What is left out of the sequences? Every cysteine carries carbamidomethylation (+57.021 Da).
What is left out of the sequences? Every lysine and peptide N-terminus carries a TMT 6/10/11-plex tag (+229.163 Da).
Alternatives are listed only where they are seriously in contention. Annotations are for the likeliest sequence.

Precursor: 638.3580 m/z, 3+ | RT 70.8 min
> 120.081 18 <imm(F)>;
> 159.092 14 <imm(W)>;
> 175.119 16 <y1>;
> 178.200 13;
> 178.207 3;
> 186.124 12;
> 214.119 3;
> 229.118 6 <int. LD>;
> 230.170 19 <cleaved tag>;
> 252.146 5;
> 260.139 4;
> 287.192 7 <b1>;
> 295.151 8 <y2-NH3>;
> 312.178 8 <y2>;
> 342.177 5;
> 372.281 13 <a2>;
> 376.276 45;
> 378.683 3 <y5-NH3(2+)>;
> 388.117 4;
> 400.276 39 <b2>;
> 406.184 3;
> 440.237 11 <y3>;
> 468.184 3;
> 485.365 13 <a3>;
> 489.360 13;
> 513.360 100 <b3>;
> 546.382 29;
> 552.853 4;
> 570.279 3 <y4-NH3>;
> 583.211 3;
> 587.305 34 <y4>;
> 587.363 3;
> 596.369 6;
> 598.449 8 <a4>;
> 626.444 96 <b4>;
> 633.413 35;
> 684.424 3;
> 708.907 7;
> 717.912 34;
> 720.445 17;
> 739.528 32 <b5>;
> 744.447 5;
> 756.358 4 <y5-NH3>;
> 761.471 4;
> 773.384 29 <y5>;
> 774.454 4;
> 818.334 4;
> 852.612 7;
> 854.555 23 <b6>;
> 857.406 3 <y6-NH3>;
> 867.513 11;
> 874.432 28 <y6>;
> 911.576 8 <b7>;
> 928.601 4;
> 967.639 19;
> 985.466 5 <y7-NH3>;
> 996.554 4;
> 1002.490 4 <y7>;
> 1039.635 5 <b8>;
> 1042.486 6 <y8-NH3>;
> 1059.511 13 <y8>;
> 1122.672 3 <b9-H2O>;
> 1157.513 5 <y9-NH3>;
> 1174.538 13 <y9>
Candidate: GLLLLDGQTWFQHR
Probability correct: 0.99
Other contenders: n/a
Formula: C86[13C]4H138N23[15N]O22; Theoretical neutral mass: 1912.0522 Da; Share of listed intensity explained: 65%; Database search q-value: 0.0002; From protein: Cytochrome P450 4A12B (Cyp4a12b, A2A974)

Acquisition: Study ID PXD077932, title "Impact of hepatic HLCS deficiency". Derived from Mus musculus. Recorded for this sample: run type: fraction series; material: liver; genotype: Hlcs floxed; time: 24 h fasted; tmt mix: eGFP-injected control and iCre-injected Hlcs liver knockout; fraction: 12. Digestion of the proteins employed trypsin. The instrument in this experiment was Orbitrap Fusion Lumos; ions were fragmented by HCD.